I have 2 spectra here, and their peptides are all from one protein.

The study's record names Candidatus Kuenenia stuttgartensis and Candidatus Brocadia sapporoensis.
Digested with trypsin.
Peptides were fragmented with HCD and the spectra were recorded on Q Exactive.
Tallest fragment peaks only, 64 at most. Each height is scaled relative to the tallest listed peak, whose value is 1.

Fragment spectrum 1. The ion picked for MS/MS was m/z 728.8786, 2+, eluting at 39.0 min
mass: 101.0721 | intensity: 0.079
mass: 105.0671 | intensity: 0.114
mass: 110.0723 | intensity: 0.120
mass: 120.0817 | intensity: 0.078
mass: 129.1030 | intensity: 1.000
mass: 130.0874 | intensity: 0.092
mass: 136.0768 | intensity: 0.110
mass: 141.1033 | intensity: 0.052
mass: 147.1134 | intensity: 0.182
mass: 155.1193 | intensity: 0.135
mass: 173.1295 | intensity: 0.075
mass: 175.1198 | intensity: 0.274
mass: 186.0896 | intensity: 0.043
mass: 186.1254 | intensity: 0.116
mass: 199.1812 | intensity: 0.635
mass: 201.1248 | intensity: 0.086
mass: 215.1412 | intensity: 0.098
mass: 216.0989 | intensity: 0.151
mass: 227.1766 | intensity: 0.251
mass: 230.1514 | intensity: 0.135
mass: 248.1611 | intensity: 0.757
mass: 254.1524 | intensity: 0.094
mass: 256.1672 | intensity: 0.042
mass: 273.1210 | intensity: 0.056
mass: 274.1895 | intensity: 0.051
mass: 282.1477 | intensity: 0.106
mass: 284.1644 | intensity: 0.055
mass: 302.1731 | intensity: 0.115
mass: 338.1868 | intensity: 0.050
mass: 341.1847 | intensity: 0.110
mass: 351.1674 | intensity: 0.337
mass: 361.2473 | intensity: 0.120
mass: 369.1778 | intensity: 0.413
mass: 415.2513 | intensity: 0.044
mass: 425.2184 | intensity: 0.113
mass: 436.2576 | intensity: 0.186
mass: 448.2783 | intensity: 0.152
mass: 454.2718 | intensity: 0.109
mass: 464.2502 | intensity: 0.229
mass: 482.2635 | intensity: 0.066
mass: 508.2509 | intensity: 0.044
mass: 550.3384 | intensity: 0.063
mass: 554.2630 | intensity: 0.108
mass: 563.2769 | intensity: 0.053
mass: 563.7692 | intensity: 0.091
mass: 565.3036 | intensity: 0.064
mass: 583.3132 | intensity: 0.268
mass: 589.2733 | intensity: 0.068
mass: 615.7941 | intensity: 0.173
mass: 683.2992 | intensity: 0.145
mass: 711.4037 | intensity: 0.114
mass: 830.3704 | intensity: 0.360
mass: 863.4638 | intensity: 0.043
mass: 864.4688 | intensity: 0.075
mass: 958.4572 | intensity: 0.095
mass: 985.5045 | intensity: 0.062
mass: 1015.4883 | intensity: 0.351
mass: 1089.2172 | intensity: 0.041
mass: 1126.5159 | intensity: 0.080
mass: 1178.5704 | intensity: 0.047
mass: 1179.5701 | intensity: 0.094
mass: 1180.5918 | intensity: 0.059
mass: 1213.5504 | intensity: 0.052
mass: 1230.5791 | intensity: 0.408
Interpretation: LISQGKFEESYR
Confidence: 0.99
Annotation:
m/z 175.1198: y1
m/z 338.1868: y2
m/z 425.2184: y3
m/z 554.2630: y4
m/z 683.2992: y5
m/z 830.3704: y6
m/z 958.4572: y7
m/z 1015.4883: y8
m/z 508.2509: y8^2
m/z 1230.5791: y10
m/z 615.7941: y10^2
m/z 227.1766: b2
m/z 1126.5159: y9-NH3
m/z 563.2769: y9-H2O^2
m/z 563.7692: y9-NH3^2
m/z 1213.5504: y10-NH3
m/z 482.2635: b5-NH3
m/z 199.1812: a2
m/z 273.1210: internal SQG
m/z 101.0721: Q immonium
m/z 120.0817: F immonium
m/z 136.0768: Y immonium

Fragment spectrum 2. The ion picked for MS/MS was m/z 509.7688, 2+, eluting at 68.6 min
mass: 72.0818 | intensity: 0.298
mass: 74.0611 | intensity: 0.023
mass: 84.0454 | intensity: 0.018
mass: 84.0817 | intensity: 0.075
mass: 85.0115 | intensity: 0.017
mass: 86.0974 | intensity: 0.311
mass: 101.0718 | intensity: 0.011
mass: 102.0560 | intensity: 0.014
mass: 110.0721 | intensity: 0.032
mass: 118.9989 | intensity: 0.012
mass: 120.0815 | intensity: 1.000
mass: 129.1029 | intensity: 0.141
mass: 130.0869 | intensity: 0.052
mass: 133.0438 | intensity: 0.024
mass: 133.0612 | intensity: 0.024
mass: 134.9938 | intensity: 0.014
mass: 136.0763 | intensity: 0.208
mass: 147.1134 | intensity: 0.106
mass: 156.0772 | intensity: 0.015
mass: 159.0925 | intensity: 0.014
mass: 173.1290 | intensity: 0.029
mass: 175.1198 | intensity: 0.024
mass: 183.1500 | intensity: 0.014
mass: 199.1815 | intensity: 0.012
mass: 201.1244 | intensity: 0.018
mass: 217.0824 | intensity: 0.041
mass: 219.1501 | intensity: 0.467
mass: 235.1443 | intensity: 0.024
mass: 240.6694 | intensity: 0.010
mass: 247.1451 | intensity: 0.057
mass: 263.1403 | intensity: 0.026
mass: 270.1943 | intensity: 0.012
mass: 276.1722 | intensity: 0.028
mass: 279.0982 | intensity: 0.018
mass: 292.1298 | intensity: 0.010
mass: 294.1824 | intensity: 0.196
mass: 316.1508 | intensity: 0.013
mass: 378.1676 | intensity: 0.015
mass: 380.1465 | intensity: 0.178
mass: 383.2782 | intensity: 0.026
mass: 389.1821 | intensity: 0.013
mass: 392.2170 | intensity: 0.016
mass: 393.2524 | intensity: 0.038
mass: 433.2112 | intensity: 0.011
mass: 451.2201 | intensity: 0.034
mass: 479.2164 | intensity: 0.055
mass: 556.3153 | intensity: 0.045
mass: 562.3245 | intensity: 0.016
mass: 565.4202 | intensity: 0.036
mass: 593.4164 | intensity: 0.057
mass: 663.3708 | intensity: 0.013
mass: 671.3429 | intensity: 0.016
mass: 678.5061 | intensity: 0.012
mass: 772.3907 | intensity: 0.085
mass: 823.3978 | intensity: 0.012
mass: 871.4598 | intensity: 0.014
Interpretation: FVTDYVFK
Confidence: 0.99
Annotation:
m/z 147.1134: y1
m/z 294.1824: y2
m/z 393.2524: y3
m/z 556.3153: y4
m/z 671.3429: y5
m/z 772.3907: y6
m/z 871.4598: y7
m/z 247.1451: b2
m/z 129.1029: y1-H2O
m/z 130.0869: y1-NH3
m/z 276.1722: y2-H2O
m/z 219.1501: a2
m/z 173.1290: internal VT-CO
m/z 201.1244: internal VT
m/z 217.0824: internal TD
m/z 235.1443: internal YV-CO
m/z 263.1403: internal YV
m/z 279.0982: internal DY
m/z 316.1508: internal VTD
m/z 378.1676: internal DYV
m/z 380.1465: internal TDY
m/z 479.2164: internal VTDY
m/z 72.0818: V immonium
m/z 74.0611: T immonium
m/z 84.0817: K-NH3 immonium
m/z 120.0815: F immonium
m/z 136.0763: Y immonium
Another precursor seems to contribute: LRIPIIC(cam)TGLGSTK (3+), giving b2 270.1943, b3 383.2782, y4 392.2170, y6 562.3245, b5 593.4164, y7 663.3708, y8 823.3978

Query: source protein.
Putative NAD(P) oxidoreductase, FAD-containing subunit (KsCSTR_29670, Q1Q5P1, Kuenenia stuttgartiensis).

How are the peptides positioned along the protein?
LISQGKFEESYR (42-53), FVTDYVFK (94-101).

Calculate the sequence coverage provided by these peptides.
The peptides include 20 of the 581 residues of the protein (3%).